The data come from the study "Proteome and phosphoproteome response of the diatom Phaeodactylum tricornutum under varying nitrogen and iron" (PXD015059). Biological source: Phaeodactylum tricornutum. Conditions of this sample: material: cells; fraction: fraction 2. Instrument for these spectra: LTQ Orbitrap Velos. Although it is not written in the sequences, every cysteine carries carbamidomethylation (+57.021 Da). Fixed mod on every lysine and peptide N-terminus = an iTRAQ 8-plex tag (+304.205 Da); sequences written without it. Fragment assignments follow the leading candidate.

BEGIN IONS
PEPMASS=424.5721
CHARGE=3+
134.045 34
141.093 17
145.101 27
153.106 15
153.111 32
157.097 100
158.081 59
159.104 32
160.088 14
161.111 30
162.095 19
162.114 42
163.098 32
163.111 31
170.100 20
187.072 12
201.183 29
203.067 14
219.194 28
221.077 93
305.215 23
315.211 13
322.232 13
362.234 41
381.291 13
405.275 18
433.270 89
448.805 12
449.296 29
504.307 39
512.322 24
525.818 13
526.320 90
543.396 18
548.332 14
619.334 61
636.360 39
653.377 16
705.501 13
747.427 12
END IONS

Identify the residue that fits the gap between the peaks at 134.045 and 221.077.
Between the peaks lies a gap of 87.032, matching serine (S), for which the residue mass is 87.032.

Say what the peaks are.
134.045 y1 +D; 221.077 y2 +S; 653.377 y3 +K; 362.234 b1 +G; 433.270 b2 +A; 504.307 b3 +A; 619.334 b4 +D; 526.320 b5(2+) +K; 203.067 y2-H2O; 405.275 a2; 636.360 p(2+); 187.072 int. AD; 548.332 int. DK; 305.215 cleaved tag

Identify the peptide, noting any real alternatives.
GAADKSD
Probability correct: 99%

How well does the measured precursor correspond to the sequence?
Calculated m/z 424.5732 implies an error of -2.7 ppm.